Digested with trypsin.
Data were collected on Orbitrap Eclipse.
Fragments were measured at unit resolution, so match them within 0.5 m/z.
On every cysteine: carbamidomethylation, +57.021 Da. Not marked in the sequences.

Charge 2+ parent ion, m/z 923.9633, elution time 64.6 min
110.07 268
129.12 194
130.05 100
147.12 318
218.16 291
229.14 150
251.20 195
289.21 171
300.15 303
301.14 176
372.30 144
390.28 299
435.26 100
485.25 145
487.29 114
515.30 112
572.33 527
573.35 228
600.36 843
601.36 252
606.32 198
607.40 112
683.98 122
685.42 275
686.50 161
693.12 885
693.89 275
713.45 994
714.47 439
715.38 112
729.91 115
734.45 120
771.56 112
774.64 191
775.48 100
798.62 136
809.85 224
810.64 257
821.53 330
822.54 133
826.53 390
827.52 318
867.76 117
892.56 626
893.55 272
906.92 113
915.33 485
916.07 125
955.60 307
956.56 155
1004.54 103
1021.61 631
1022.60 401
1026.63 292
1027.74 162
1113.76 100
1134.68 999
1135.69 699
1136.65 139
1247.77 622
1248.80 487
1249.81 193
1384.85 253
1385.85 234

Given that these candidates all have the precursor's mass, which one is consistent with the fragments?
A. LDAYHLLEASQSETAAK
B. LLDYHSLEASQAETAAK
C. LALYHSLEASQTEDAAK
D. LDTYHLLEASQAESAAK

Candidate A: LDAYHLLEASQSETAAK. The b and y ion matches total 24 for A, 6 for B, 10 for C and 7 for D.

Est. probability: 99%
Marked peaks: 110.07 H immonium, 129.12 y1-H2O+, 147.12 y1+, 218.16 y2+, 229.14 b2+, 289.21 y3+, 300.15 b3+, 372.30 y4-H2O+, 390.28 y4+, 435.26 a4+, 572.33 a5+, 600.36 b5+, 601.36 b5+ M+1, 606.32 y6+, 683.98 y13-H2O++, 685.42 a6+, 693.12 y13++, 713.45 b6+, 714.47 b6+ M+1, 734.45 y7+, 774.64 y14++, 798.62 a7+, 821.53 y8+, 822.54 y8+ M+1, 826.53 b7+, 867.76 y16++, 892.56 y9+, 893.55 y9+ M+1, 915.33 prec-H2O++, 955.60 b8+, 956.56 b8+ M+1, 1004.54 y10-NH3+, 1021.61 y10+, 1022.60 y10+ M+1, 1026.63 b9+, 1027.74 b9+ M+1, 1113.76 b10+, 1134.68 y11+, 1135.69 y11+ M+1, 1247.77 y12+, 1248.80 y12+ M+1, 1384.85 y13+, 1385.85 y13+ M+1